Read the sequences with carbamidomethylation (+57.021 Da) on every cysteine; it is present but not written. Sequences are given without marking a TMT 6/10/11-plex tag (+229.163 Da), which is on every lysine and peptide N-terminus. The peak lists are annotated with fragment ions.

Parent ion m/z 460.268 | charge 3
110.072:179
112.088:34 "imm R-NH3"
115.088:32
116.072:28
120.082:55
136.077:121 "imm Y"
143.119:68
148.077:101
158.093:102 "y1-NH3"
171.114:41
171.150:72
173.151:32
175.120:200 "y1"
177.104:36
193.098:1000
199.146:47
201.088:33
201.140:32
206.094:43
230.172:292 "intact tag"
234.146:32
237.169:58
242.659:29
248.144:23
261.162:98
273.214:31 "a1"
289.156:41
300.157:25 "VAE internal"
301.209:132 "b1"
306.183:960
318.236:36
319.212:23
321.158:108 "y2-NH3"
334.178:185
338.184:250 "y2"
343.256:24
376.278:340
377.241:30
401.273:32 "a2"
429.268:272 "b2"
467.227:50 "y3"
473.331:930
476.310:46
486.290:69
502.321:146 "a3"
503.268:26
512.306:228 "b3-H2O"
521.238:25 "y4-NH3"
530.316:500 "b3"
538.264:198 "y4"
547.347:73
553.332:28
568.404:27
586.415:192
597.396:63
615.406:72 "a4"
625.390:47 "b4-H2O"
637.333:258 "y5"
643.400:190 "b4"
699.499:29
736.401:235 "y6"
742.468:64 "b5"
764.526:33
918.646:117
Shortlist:
- AQTIVVAEYR [high, 99%]
Chemical formula: C59[13C]4H104N15[15N]O18 | Protein's organism: Cupriavidus necator | Observed mass: 1377.782 Da | Order taken from the database: none

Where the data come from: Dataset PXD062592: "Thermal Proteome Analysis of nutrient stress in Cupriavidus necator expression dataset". Taxonomy: Cupriavidus necator H16. Experimental condition: strain: H16; material: cells. The sample was digested using trypsin. The instrument used was Q Exactive. The peak lists were processed by MaxQuant, which moves fragments of known charge to their 1+ m/z.